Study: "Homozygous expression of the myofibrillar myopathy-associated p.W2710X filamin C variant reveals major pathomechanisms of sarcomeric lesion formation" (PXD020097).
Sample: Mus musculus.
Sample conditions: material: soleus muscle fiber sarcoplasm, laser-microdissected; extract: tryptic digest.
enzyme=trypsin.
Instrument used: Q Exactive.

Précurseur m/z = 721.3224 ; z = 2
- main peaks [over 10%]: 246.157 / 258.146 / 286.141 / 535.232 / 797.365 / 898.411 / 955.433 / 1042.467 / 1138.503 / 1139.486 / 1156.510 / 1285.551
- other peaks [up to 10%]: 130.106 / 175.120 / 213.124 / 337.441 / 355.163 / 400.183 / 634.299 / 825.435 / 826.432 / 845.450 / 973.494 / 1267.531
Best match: [Carbamidomethyl]-VENSGTYVC[Carbamidomethyl]EAR
Probability: 0.50
Could also be: VE[Carbamidomethyl]NSGTYVC[Carbamidomethyl]EAR [0.05]
The site of the modification is ambiguous.
Peak identities for the leading candidate: 175.12 [y(1)], 246.16 [y(2)], 258.15 [a(2)], 286.14 [b(2)], 400.18 [b(3)], 535.23 [y(4)], 634.30 [y(5)], 797.37 [y(6)], 898.41 [y(7)], 955.43 [y(8)], 1042.47 [y(9)], 1138.50 [y(10)-H2O], 1139.49 [y(10)-NH3], 1156.51 [y(10)], 1267.53 [b(11)], 1285.55 [y(11)]